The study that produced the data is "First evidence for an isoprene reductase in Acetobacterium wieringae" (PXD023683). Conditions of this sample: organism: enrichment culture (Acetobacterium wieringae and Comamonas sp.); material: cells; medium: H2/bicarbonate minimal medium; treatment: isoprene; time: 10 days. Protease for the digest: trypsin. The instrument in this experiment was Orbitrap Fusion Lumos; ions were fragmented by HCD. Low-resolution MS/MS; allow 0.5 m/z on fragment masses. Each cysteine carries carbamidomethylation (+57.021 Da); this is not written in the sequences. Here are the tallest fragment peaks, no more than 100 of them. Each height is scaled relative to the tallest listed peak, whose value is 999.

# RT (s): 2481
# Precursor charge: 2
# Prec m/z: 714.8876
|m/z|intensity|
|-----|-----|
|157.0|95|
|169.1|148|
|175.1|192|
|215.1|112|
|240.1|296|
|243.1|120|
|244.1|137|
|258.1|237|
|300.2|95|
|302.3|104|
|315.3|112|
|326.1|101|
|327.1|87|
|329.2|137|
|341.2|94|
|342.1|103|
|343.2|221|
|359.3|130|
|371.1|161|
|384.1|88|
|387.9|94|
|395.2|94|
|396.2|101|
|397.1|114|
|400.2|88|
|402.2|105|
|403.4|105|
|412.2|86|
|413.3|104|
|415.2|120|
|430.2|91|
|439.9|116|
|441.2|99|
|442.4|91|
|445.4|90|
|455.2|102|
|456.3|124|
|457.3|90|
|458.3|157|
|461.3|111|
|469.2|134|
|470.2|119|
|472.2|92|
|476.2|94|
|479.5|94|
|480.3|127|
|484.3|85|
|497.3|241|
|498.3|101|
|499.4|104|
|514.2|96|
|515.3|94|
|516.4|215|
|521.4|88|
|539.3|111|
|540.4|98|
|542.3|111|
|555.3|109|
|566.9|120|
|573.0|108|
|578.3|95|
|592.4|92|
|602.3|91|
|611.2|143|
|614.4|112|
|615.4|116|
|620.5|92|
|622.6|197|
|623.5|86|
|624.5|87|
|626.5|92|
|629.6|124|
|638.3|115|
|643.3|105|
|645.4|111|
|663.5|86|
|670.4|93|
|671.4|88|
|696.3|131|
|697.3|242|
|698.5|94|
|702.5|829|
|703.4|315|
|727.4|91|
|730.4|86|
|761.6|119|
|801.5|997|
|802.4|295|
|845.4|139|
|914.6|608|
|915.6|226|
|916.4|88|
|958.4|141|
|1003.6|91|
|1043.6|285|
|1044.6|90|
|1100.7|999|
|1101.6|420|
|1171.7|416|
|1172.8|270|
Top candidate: GSIAGEIVGEIIDR
P(correct): 99%
Monoisotopic mass: 1427.7620 Da
Matched intensity: 46%
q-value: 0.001
Order not fixed by the main ion series: G1-I3, I11-D13
Peak assignments: 175.1 (y1), 240.1 (b3-H2O), 258.1 (b3), 329.2 (b4), 497.3 (b6-H2O), 515.3 (b6), 516.4 (y4), 645.4 (y5), 702.5 (y6), 703.4 (y6 iso1), 727.4 (b8), 801.5 (y7), 802.4 (y7 iso1), 914.6 (y8), 915.6 (y8 iso1), 1043.6 (y9), 1044.6 (y9 iso1), 1100.7 (y10), 1101.6 (y10 iso1), 1171.7 (y11), 1172.8 (y11 iso1)